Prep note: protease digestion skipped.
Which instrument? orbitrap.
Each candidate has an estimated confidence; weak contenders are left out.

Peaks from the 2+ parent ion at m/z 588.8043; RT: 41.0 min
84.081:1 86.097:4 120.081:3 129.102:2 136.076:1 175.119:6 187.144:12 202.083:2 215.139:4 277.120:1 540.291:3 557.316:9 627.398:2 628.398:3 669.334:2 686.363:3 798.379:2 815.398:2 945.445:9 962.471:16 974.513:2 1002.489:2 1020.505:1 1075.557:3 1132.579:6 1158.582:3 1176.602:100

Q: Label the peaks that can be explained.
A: 175.119: y1 +R, 557.316: y4 +PRE, 686.363: y5 +E, 815.398: y6 +E, 962.471: y7 +F, 1075.557: y8 +I, 215.139: b2 +TI, 1002.489: b8, 540.291: y4-NH3, 669.334: y5-NH3, 798.379: y6-NH3, 945.445: y7-NH3, 187.144: a2, 1176.602: prec, 86.097: imm L/I, 120.081: imm F

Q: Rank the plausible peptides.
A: TIFEEPRER (confident, 99%)